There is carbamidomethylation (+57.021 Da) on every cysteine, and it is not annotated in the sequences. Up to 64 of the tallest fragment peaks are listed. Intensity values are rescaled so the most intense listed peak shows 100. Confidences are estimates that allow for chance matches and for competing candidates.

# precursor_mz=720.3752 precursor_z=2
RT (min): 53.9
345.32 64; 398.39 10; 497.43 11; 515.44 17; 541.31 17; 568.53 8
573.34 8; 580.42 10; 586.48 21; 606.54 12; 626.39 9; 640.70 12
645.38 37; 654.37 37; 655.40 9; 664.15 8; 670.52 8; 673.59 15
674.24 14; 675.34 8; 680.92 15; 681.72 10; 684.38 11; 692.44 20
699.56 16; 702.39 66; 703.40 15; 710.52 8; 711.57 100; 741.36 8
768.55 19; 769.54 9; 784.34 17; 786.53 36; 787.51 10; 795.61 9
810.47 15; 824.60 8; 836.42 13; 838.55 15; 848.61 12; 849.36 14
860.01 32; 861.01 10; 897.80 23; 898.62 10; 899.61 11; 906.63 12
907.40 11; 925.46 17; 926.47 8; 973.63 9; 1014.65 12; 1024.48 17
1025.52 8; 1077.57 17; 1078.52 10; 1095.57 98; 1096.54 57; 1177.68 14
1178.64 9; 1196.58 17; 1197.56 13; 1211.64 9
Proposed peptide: DFYDISIAVATPK (near certain, 99%)
Chemical formula: C67H102N14O21 | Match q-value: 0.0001 | Observed mass: 1438.736 Da | Stretches of unproven order: D1-F2, P12-K13
Fragment matches: y3 = 345.32 | a3 or y4-H2O = 398.39 | y5-H2O = 497.43 | y5 = 515.44 | b4 = 541.31 | y6-H2O = 568.53 | y6 = 586.48 | a5 = 626.39 | b5 = 654.37 | b5 isotope = 655.40 | y7 = 699.56 | prec-H2O(2+) = 711.57 | b6 = 741.36 | y8-H2O = 768.55 | y8 = 786.53 | y8 isotope = 787.51 | b7-H2O = 836.42 | y9 = 899.61 | b8 = 925.46 | b8 isotope = 926.47 | y10 = 1014.65 | b9 = 1024.48 | b9 isotope = 1025.52 | b10-H2O = 1077.57 | b10-H2O isotope = 1078.52 | b10 = 1095.57 | b10 isotope = 1096.54 | y11 = 1177.68 | b11 = 1196.58 | b11 isotope = 1197.56

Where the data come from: Taxon: Chlamydomonas reinhardtii. Conditions of this sample: run type: fraction series; material: whole cells; fraction: 50. Cleavage enzyme: trypsin. Fragmentation mode: CID. The fragment scans are low resolution (about ±0.5 m/z).